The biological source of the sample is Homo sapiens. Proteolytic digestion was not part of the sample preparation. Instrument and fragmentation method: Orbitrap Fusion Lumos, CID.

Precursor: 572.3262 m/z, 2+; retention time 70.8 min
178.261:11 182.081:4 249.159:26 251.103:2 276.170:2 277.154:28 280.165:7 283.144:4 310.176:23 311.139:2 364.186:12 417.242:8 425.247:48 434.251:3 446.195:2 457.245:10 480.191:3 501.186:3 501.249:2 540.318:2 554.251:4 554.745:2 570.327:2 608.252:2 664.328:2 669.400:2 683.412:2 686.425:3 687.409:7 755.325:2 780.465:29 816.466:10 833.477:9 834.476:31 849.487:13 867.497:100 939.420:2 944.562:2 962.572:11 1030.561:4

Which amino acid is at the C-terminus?
Tyrosine, written Y.

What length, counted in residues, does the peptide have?
It contains 9 residues.

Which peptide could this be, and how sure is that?
- IYSPLLFKY [confident, 99%]

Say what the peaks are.
y(1)+ at 182.081; y(2)+ at 310.176; y(3)+ at 457.245; y(4)+ at 570.327; y(5)+ at 683.412; y(6)+ at 780.465; y(7)+ at 867.497; y(7)++ at 434.251; y(8)+ at 1030.561; b(2)+ at 277.154; b(3)+ at 364.186; b(6)+ at 687.409; b(7)+ at 834.476; b(8)+ at 962.572; y(7)-H2O+ at 849.487; y(7)-H2O++ at 425.247; b(6)-H2O+ at 669.400; b(7)-H2O+ at 816.466; b(8)-H2O+ at 944.562; a(2)+ at 249.159; internal-YS at 251.103; internal-FK at 276.170

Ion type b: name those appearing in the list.
b2, b3, b6, b7 and b8.

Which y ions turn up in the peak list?
y1, y2, y3, y4, y5, y6, y7 and y8.